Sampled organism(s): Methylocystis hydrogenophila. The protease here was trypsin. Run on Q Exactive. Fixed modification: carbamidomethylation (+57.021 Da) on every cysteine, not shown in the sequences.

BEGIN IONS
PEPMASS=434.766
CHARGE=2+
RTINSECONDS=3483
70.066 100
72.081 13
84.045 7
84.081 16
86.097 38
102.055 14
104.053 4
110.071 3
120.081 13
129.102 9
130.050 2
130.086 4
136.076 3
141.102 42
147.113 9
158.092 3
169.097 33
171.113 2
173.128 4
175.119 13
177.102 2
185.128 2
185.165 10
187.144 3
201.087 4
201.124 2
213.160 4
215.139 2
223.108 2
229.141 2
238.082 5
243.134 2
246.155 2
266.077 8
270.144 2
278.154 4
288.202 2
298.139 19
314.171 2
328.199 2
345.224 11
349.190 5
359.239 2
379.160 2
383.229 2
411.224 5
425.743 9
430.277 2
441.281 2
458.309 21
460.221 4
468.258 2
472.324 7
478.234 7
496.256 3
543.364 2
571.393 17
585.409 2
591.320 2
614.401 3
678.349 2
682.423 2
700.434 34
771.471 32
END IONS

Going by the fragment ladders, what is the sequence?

Precursor (2+) at m/z 434.766: neutral mass 867.517 Da.

With water plus a proton (19.018) as the starting point, the y ladder from the C-terminus reads:
y1 175.119: +156.101 = R
y2 288.202: +113.083 = L/I
y3 345.224: +57.022 = G
y4 458.309: +113.085 = L/I
y5 571.393: +113.084 = L/I
y6 700.434: +129.041 = E
y7 771.471: +71.037 = A
From the last y ion up to MH+: 97.05 = P

b ladder from the N-terminus, baseline proton = 1.007:
b2 169.097: +168.090 = maybe A + P; order not shown
b3 298.139: +129.042 = E
b4 411.224: +113.085 = L/I

PAEILGLR is the matched peptide, and its calculated mass is 867.518 Da. Note that the steps do not separate L from I.

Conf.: secure, 99%
Interpreted peaks:
- 70.066: imm. P
- 84.045: imm. E-18
- 86.097: imm. L/I
- 102.055: imm. E
- 141.102: a2
- 158.092: y1-17
- 169.097: b2
- 171.113: internal LG
- 175.119: y1
- 201.087: internal AE
- 215.139: internal EI-28
- 243.134: internal EI
- 270.144: a3
- 288.202: y2
- 298.139: b3
- 314.171: internal AEI
- 328.199: y3-17
- 345.224: y3
- 383.229: a4
- 411.224: b4
- 441.281: y4-17
- 458.309: y4
- 571.393: y5
- 682.423: y6-18
- 700.434: y6
- 771.471: y7